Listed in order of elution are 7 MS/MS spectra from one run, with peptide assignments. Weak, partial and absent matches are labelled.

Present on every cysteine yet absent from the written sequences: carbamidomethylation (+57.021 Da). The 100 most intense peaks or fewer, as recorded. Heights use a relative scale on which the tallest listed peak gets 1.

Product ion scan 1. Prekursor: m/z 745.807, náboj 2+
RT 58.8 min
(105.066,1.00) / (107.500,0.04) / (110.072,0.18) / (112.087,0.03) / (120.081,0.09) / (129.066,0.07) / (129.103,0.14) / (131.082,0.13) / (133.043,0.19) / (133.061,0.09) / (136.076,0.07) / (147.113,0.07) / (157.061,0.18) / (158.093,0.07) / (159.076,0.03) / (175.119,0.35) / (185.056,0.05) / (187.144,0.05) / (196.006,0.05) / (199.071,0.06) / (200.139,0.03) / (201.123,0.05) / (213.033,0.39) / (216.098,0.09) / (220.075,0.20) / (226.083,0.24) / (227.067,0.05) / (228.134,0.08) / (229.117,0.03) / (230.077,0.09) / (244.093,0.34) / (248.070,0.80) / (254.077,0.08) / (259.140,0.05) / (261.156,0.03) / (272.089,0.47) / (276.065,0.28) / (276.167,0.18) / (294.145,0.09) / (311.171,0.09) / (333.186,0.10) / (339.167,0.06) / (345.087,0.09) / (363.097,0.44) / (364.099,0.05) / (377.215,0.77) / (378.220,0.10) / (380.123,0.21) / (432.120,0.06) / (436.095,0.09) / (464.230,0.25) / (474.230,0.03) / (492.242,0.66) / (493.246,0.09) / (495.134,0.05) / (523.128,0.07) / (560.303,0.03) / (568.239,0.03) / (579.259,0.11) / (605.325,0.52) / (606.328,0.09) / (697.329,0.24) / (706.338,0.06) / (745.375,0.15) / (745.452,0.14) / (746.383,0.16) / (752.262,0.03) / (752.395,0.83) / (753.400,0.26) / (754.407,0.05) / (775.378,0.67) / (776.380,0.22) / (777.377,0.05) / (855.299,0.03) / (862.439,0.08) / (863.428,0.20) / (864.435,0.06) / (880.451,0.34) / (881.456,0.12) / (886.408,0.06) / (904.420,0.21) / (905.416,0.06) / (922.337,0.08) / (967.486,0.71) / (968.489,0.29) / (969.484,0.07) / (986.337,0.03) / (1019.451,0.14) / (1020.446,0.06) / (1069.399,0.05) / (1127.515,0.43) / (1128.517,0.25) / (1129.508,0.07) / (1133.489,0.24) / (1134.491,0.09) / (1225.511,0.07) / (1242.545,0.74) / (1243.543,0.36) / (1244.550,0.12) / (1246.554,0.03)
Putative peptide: not identified
Measured neutral mass: 1489.599 Da
Some peaks fit a peptide that may have been co-isolated: ENINDEPVDMSAR, charge 2, m/z 745.33; its peaks: 175.119 y1 | 244.093 b2 | 333.186 y3 | 464.230 y4 | 579.259 y5 | 775.378 y7 | 904.420 y8 | 1019.451 y9 | 1133.489 y10

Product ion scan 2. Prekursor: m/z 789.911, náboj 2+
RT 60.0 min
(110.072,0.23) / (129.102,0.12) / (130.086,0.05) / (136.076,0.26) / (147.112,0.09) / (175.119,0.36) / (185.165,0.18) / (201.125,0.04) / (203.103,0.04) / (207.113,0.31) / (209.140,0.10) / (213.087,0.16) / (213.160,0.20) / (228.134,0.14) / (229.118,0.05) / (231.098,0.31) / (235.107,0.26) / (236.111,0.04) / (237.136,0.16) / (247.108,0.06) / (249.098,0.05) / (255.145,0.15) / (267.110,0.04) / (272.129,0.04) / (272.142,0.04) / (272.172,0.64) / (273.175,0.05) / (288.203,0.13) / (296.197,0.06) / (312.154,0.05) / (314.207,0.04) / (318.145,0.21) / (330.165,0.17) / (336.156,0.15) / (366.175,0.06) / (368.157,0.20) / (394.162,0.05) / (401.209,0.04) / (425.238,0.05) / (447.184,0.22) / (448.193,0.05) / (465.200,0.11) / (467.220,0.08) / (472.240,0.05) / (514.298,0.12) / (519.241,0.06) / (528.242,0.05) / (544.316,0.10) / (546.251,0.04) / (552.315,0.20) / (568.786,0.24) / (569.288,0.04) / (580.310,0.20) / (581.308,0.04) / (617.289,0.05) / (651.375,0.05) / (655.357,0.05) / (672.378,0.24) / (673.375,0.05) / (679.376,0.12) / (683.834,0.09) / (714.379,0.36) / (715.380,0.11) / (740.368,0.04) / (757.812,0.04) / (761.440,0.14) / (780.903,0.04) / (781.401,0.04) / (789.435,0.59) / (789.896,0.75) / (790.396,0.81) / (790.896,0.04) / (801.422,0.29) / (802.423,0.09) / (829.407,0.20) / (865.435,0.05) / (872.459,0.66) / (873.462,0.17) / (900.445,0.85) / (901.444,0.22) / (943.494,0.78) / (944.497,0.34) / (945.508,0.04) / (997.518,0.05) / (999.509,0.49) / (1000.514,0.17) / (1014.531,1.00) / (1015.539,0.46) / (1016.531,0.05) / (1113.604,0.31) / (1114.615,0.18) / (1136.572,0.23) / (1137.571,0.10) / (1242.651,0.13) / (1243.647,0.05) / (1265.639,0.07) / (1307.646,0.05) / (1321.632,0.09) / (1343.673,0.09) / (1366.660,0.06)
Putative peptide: VLTEHVADAELEPR
Chance of being right: 99%
Close rivals: none found
Mods: none; Bonds covered: 12 of 13; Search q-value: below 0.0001; Measured neutral mass: 1577.807 Da; Residues the ladder does not order: A9-E10
Ions assigned: 110.072 H immonium | 175.119 y1 | 185.165 a2 | 213.160 b2 | 255.145 y2-NH3 | 272.172 y2 | 273.175 y2 iso1 | 296.197 b3-H2O | 314.207 b3 | 366.175 EHV internal | 368.157 TEH internal | 401.209 y3 | 425.238 b4-H2O | 514.298 y4 | 552.315 a5 | 568.786 y10++ | 569.288 y10++ iso1 | 580.310 b5 | 679.376 b6 | 683.834 y12++ | 714.379 y6 | 715.380 y6 iso1 | 740.368 y13++ | 780.903 parent-H2O++ | 781.401 parent-H2O++ iso1 | 829.407 y7 | 865.435 b8 | 900.445 y8 | 901.444 y8 iso1 | 999.509 y9 | 1000.514 y9 iso1 | 1136.572 y10 | 1137.571 y10 iso1 | 1307.646 b12 | 1366.660 y12
Probable second peptide in the scan: AYTEVAAAEQQQLR, charge 2, m/z 789.40; its peaks: 235.107 b2 | 288.203 y2 | 336.156 b3 | 465.200 b4 | 544.316 y4 | 672.378 y5 | 801.422 y6 | 872.459 y7 | 943.494 y8 | 1014.531 y9 | 1113.604 y10 | 1242.651 y11

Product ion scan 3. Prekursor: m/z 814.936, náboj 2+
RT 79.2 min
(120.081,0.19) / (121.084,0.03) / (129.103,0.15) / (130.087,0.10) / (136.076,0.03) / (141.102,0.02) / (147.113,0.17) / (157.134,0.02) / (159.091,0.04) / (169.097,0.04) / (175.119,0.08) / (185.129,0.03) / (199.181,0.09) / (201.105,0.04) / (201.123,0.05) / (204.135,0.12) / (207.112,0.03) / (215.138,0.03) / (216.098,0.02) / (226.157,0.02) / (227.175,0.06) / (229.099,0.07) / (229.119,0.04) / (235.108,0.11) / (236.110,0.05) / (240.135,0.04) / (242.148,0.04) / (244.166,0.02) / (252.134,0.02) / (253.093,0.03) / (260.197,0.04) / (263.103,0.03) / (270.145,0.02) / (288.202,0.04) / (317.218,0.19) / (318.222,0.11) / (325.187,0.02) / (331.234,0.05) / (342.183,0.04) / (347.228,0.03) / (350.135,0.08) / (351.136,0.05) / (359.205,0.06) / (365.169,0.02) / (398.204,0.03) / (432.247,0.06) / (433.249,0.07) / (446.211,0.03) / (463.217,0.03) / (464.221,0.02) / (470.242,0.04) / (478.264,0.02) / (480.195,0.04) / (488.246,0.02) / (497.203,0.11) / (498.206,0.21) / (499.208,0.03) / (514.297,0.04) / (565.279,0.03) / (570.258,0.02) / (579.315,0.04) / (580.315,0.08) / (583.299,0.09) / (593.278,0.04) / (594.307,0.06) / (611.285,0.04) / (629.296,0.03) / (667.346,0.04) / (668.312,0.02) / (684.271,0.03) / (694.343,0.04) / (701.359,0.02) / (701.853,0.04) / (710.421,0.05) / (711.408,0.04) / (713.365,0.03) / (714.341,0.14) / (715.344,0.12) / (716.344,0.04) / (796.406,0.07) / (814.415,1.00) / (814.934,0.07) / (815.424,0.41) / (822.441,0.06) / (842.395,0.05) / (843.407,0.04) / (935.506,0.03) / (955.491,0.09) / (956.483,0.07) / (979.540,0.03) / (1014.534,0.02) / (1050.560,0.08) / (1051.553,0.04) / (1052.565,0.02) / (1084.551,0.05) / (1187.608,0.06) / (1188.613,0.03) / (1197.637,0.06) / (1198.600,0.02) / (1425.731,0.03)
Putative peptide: LLSQHDISFQEALK
Chance of being right: 99%
Close rivals: none found
Mods: none; Bonds covered: 8 of 13; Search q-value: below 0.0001; Measured neutral mass: 1627.857 Da; Residues the ladder does not order: S3-Q4, S8-E11
Ions assigned: 120.081 F immonium | 121.084 F immonium iso1 | 129.103 y1-H2O | 130.087 y1-NH3 | 147.113 y1 | 199.181 a2 | 227.175 b2 | 260.197 y2 | 331.234 y3 | 463.217 DISF internal | 464.221 DISF internal iso1 | 594.307 y10++ | 694.343 b6 | 701.853 y12++ | 814.934 parent++ | 822.441 y7 | 935.506 y8 | 1050.560 y9 | 1187.608 y10 | 1188.613 y10 iso1

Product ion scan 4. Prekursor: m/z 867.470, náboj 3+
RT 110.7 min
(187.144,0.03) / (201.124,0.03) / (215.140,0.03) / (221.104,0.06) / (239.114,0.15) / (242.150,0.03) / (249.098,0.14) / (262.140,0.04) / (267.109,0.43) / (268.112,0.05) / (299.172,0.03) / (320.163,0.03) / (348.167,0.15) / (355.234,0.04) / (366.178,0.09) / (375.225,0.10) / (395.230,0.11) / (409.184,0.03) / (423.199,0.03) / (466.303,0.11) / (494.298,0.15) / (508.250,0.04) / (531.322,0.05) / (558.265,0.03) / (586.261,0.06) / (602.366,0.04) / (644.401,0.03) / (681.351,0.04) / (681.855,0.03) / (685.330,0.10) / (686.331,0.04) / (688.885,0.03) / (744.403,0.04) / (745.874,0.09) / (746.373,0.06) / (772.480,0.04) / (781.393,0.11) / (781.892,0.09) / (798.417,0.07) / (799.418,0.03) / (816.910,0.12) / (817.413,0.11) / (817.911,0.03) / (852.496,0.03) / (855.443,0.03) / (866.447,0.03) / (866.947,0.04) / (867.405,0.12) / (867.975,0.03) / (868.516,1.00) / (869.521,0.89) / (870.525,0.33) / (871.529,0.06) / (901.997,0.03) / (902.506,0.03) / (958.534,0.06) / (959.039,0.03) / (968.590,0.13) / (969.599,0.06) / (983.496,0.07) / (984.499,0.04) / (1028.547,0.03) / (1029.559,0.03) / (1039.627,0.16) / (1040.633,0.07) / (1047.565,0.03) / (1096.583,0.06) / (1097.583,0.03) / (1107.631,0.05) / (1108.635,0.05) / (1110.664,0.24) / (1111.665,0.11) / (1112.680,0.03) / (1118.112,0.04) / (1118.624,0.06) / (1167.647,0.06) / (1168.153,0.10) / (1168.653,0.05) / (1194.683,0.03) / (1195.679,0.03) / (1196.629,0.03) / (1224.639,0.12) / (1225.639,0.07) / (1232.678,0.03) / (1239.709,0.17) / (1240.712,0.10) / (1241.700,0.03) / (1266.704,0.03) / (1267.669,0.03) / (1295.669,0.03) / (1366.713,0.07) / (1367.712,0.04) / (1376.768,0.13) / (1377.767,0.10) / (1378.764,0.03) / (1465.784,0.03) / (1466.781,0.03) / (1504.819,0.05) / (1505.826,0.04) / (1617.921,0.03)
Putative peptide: HEVGYVLGQLQHEAAVPGLAATLAR
Chance of being right: 99%
Close rivals: none found
Mods: none; Bonds covered: 17 of 24; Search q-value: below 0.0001; Measured neutral mass: 2599.388 Da; Residues the ladder does not order: H1-E2, V16-P17, G18-L19, A21-R25
Ions assigned: 187.144 TL-CO internal | 215.140 TL internal | 239.114 a2 | 242.150 QL internal | 249.098 b2-H2O | 267.109 b2 | 268.112 b2 iso1 | 299.172 LGQ internal | 320.163 VGY internal | 348.167 b3-H2O | 366.178 b3 | 409.184 HEAA internal | 423.199 b4 | 508.250 LQHE internal | 531.322 y5 | 558.265 a5 | 586.261 b5 | 602.366 y6 | 681.351 b12++ | 681.855 b12++ iso1 | 685.330 b6 | 686.331 b6 iso1 | 688.885 y14++ | 744.403 y15-NH3++ | 745.874 b13++ | 746.373 b13++ iso1 | 772.480 y8 | 781.393 b14++ | 781.892 b14++ iso1 | 798.417 b7 | 799.418 b7 iso1 | 816.910 b15++ | 817.413 b15++ iso1 | 817.911 b15++ iso2 | 852.496 y9-NH3 | 855.443 b8 | 901.997 y18++ | 902.506 y18++ iso1 | 958.534 y19++ | 959.039 y19++ iso1 | 968.590 y10 | 969.599 y10 iso1 | 983.496 b9 | 984.499 b9 iso1 | 1039.627 y11 | 1040.633 y11 iso1 | 1096.583 b10 | 1097.583 b10 iso1 | 1110.664 y12 | 1111.665 y12 iso1 | 1118.112 y22++ | 1167.647 y23++ | 1168.153 y23++ iso1 | 1168.653 y23++ iso2 | 1224.639 b11 | 1225.639 b11 iso1 | 1239.709 y13 | 1240.712 y13 iso1 | 1376.768 y14 | 1377.767 y14 iso1 | 1378.764 y14 iso2 | 1504.819 y15 | 1505.826 y15 iso1 | 1617.921 y16

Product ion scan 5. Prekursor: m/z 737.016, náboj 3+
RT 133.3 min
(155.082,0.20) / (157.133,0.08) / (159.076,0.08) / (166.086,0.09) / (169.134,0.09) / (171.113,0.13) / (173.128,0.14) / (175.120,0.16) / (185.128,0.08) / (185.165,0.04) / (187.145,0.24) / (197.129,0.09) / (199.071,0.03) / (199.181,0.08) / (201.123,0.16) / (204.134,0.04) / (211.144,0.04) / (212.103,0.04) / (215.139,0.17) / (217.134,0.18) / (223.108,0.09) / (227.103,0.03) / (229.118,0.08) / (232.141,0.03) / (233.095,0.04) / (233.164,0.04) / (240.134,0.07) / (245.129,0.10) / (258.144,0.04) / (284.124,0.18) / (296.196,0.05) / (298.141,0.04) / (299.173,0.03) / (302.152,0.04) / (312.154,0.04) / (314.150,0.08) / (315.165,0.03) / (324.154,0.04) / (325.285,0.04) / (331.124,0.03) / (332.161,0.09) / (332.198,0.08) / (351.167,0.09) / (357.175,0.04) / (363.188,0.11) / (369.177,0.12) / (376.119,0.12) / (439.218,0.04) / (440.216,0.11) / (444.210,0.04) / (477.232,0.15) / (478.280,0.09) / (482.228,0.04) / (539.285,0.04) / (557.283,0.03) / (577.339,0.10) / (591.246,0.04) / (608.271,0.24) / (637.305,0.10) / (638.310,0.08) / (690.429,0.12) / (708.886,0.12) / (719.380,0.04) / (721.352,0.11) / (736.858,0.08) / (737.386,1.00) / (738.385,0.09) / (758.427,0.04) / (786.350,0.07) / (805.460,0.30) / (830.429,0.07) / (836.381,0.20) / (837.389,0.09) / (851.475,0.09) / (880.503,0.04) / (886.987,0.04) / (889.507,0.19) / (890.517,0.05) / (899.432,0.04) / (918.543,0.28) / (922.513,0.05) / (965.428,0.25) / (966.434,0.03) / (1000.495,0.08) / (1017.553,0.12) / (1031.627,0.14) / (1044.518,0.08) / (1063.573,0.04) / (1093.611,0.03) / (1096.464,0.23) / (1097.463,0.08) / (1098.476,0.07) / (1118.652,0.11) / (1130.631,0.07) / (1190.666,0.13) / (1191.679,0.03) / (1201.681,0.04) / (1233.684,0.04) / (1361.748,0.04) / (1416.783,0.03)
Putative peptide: ITPFSYYAGIMEDIMNSEK
Chance of being right: 99%
Close rivals: none found
Mods: none; Bonds covered: 8 of 18; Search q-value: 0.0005; Measured neutral mass: 2208.026 Da; Residues the ladder does not order: I1-T2, P3-I10, S17-K19
Ions assigned: 187.145 a2 | 197.129 b2-H2O | 215.139 b2 | 258.144 y2-H2O | 302.152 GIM internal | 314.150 PFS-H2O internal | 331.124 NSE internal | 332.161 PFS internal | 363.188 y3 | 376.119 MED internal | 477.232 y4 | 591.246 y5-NH3 | 608.271 y5 | 721.352 y6 | 836.381 y7 | 837.389 y7 iso1 | 965.428 y8 | 966.434 y8 iso1 | 1096.464 y9 | 1097.463 y9 iso1 | 1098.476 y9 iso2

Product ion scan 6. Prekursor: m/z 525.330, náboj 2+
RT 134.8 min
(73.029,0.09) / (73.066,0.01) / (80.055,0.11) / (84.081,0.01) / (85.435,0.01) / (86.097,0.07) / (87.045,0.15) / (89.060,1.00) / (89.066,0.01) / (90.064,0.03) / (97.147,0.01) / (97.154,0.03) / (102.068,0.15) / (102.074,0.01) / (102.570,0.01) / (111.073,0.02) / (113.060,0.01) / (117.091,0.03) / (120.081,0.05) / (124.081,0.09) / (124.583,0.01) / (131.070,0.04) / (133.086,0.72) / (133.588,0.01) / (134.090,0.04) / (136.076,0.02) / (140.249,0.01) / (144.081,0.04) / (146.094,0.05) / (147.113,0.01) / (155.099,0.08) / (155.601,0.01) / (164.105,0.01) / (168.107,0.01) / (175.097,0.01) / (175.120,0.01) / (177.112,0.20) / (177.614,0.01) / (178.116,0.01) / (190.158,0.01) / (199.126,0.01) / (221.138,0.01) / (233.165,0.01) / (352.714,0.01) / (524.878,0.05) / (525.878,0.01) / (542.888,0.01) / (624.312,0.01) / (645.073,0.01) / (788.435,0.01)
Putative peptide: no confident match
Measured neutral mass: 1048.645 Da

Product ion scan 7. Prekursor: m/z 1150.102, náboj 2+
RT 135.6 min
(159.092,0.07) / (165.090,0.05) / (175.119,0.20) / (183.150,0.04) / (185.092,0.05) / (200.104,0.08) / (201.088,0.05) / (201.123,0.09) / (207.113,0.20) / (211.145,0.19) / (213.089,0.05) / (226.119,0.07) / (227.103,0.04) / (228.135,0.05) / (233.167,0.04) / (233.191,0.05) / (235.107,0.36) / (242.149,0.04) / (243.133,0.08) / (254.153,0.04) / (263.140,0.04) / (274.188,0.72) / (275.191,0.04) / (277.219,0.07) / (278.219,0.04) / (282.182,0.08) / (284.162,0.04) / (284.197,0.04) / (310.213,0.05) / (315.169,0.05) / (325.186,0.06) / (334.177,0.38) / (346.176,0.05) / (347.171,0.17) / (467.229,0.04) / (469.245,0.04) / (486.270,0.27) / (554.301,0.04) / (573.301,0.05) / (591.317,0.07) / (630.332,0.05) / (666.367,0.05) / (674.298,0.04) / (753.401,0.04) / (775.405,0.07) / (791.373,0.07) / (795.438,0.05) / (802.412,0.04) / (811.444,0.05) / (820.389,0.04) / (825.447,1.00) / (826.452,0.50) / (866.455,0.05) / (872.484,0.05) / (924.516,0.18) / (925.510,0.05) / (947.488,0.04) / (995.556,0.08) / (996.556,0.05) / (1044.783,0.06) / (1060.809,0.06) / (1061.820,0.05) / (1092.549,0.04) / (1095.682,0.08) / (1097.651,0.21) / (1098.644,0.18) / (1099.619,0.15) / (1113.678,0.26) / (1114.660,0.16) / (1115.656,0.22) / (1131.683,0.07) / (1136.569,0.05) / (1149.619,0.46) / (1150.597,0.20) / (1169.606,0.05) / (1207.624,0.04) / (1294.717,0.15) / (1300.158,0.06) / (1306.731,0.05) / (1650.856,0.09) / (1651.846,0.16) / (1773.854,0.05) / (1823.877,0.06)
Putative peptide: no reliable match
Measured neutral mass: 2298.189 Da

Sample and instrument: Source organism: Mus musculus. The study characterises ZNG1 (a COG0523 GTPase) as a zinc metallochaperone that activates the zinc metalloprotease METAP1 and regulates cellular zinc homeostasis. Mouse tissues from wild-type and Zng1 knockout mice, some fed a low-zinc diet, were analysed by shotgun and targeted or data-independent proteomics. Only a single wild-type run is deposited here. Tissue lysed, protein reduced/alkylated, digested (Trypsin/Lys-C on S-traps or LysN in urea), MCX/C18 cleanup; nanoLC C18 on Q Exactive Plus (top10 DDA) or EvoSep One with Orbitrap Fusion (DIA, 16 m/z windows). Experimental condition: genotype: wild type. Protease: trypsin. Fragment ions were generated by HCD.